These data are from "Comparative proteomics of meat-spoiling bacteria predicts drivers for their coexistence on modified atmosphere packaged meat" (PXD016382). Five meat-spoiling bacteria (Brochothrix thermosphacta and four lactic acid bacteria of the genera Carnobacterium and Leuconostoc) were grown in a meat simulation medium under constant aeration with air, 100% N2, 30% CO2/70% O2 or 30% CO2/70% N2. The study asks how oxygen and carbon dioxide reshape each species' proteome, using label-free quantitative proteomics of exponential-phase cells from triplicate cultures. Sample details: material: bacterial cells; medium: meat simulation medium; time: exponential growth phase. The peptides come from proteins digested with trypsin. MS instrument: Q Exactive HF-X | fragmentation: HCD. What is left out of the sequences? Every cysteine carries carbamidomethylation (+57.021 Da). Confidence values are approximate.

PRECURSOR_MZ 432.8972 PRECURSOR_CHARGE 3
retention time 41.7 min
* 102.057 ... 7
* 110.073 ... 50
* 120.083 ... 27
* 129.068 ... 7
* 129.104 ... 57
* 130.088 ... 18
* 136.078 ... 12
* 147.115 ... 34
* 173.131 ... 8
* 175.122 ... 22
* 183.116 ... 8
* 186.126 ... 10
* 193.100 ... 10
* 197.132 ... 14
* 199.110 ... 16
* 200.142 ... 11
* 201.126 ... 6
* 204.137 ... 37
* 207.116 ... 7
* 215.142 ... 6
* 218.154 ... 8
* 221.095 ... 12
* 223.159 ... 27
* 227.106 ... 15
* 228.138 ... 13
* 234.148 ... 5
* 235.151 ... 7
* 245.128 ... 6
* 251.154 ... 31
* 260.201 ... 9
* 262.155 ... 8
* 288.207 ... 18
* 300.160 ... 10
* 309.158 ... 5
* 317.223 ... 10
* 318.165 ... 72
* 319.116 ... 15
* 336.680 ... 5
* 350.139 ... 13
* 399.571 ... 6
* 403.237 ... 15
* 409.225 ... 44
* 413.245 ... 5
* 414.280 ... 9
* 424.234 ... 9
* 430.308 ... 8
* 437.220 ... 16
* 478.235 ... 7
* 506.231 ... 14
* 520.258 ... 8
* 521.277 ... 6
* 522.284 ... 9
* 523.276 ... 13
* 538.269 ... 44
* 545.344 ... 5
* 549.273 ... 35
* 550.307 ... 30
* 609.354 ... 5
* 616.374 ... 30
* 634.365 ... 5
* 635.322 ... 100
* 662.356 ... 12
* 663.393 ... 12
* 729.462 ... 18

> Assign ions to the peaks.
Imm-E	102.057
Imm-F	120.083
Imm-Y	136.078
y1	175.122
b2-NH3	183.116
b2	200.142
y2-NH3	245.128
y2	262.155
y5-H2O++	309.158
y5++	318.165
int. GYE	350.139
y3	409.225
int. KGYE	478.235
y4-H2O	520.258
a5	521.277
y4	538.269
b5	549.273
a6	634.365
y5	635.322
b6	662.356

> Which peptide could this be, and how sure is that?
AKGYEIPEFSR [99%]
Likely co-fragmented peptide: HLADLLGK [z=2] - y1 147.115, y2 204.137, b2 251.154, y3 317.223, y4 430.308, b4 437.220, b5 550.307, y6 616.374, b6 663.393, y7 729.462